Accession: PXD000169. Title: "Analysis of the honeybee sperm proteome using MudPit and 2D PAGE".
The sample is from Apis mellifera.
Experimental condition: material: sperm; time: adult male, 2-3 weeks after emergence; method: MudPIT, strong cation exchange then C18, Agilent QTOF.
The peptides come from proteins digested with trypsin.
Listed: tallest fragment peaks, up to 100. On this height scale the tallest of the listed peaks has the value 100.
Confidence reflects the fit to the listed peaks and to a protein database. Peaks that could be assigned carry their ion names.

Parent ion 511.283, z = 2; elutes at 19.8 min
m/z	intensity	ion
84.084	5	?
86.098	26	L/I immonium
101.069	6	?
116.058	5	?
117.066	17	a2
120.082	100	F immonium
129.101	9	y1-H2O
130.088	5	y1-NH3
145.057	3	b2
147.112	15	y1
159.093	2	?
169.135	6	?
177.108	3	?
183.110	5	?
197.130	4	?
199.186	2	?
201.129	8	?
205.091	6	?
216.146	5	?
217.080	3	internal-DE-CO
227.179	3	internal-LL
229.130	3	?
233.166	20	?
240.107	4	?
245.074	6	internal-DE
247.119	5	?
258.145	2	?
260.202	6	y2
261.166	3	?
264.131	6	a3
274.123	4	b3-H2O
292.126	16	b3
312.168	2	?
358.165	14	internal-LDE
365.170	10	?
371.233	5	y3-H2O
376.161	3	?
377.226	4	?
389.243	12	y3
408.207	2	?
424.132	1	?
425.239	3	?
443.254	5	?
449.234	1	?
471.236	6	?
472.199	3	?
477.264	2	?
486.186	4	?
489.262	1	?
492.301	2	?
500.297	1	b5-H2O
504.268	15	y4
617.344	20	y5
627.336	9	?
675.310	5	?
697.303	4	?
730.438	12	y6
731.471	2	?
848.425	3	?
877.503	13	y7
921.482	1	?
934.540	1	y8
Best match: SGFLLDEIK [high]
Mods: none
Elemental formula: C47H76N10O15
Theoretical neutral mass: 1020.5492 Da
Matched intensity: 65%
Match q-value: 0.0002
Source protein: Radial spoke head protein 3 homolog isoform X1 (LOC410202, A0A7M7R650)
Residues: 487-495
Organism: Apis mellifera
Precursor neutral mass: 1020.551 Da
Termini: one end was not made by the enzyme